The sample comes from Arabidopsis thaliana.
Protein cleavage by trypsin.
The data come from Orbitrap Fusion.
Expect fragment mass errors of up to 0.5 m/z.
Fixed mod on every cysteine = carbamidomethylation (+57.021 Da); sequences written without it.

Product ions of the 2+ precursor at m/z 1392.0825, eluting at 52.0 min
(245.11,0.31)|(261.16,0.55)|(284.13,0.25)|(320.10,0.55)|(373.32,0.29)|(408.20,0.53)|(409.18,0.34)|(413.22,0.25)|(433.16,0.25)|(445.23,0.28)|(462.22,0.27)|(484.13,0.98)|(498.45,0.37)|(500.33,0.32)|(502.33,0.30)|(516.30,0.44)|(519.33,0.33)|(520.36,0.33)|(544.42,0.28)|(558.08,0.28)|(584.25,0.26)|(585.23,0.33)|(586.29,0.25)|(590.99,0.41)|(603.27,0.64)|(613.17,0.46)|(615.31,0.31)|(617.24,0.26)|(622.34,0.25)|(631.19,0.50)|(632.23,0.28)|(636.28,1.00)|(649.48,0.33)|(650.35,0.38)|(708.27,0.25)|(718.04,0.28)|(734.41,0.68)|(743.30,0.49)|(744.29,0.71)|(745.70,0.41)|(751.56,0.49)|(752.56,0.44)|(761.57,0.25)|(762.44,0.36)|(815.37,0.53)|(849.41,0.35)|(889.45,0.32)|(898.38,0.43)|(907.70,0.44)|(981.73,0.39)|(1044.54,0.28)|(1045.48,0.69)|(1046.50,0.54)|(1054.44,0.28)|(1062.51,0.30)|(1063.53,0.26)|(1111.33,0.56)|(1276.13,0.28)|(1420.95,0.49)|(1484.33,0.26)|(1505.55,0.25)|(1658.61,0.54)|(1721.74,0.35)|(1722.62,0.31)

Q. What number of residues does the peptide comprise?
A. 24 residues.

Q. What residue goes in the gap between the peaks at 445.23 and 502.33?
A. That is a gap of 57.10, so it matches glycine (G) (residue mass 57.02).

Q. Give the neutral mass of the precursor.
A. 2782.150 Da; that is (m/z − 1.00728) times 2.

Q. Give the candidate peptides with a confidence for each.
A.
1. EAEDGFLSNVSEDTDEM[Oxidation]FDDLFNK, probability 0.99

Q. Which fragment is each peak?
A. 261.16 [y2] | 408.20 [y3] | 636.28 [y5] | 898.38 [y7] | 1045.48 [y8] | 1505.55 [y12] | 1721.74 [y14] | 445.23 [b4] | 502.33 [b5] | 762.44 [b7] | 849.41 [b8] | 1062.51 [b10] | 484.13 [b5-H2O] | 631.19 [b6-H2O] | 744.29 [b7-H2O] | 1044.54 [b10-H2O] | 1046.50 [y8 iso1] | 1063.53 [b10 iso1] | 1722.62 [y14 iso1]

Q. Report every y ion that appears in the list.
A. y2, y3, y5, y7, y8, y12 and y14.

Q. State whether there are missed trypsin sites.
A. None.

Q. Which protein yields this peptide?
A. Protein Iojap, chloroplastic (IJ, Q9LDY9), residues 73 to 96 (not unique: other genes encoding it, 2).

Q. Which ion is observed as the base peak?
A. m/z 636.28 is due to y5, that is, the last 5 residues (DLFNK), charge 1+.